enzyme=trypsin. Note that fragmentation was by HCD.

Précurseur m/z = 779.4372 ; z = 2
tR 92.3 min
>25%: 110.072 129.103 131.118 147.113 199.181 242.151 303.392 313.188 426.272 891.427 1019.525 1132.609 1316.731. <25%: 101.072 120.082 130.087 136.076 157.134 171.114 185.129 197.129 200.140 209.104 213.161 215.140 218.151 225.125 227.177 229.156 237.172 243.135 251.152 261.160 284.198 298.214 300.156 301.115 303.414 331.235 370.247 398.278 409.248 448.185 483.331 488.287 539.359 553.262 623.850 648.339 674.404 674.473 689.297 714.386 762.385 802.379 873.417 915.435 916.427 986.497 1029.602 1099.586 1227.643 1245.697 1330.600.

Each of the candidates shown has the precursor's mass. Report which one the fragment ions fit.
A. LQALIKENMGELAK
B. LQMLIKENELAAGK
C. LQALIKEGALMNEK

It is A, LQALIKENMGELAK. The b and y ion matches total 15 for A, 4 for B and 11 for C.

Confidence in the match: 0.99
Explained peaks:
b3 313.19
b2 242.15
y9 1019.53
y1-H2O 129.10
y10 1132.61
y1 147.11
y8 891.43
b4 426.27
y12 1316.73
int. LI-CO 199.18
y2 218.15
y11 1245.70
y1-NH3 130.09
y7 762.39
a4 398.28
y3 331.24
int. LI 227.18
int. EL-CO 215.14
b2-NH3 225.13
b11 1227.64
int. ALI 298.21
int. EL 243.14
y8-H2O 873.42
int. AL 185.13
y2-H2O 200.14
b5 539.36
b4-NH3 409.25
y6 648.34
int. GEL 300.16
imm Q 101.07
y13-NH3(2+) 714.39
int. AL-CO 157.13